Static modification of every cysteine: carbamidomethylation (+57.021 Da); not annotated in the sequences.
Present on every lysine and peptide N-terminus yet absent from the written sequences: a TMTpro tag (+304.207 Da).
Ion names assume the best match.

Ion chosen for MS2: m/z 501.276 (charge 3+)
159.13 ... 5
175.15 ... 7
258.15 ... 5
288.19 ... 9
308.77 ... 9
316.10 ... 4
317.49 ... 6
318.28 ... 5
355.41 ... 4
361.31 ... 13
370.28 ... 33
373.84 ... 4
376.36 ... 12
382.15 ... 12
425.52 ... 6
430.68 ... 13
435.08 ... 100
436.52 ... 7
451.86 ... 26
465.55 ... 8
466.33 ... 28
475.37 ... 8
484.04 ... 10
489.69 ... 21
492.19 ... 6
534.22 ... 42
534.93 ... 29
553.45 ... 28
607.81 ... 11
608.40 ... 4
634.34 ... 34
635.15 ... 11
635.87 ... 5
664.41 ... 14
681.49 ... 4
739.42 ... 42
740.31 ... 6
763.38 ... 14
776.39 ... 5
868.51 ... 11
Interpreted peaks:
175.15  y_1
288.19  y_2
634.34  y_5
763.38  y_6
382.15  y_6 2+
475.37  y_7 2+
553.45  b_2
739.42  b_3
370.28  b_3 2+
868.51  b_4
534.22  b_6 2+
607.81  b_7 2+
664.41  b_8 2+
466.33  y_7-H2O 2+
489.69  b_5-H2O 2+
435.08  y_3 or b_4 2+
159.13  imm(W)
635.15  y_5 isotope
740.31  b_3 isotope
Peptide: FTWEQAFLR
Confidence: confident, 99%
Formula: C66[13C]7H105N15[15N]2O17
Calculated monoisotopic mass: 1500.8050 Da
Intensity explained: 70%
Protein's organism: Mus musculus
Neutral mass: 1500.806 Da
Order taken from the database: F1-T2, Q5-A6

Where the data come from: The sample was obtained from Mus musculus. Experimental condition: material: retina; mixed conditions: nine mouse strains at 4, 12 and 18 months, both sexes, plus pooled carrier channel. Digestion was done with trypsin. These are CID spectra acquired on Orbitrap Eclipse. Fragment tolerance: 0.5 m/z.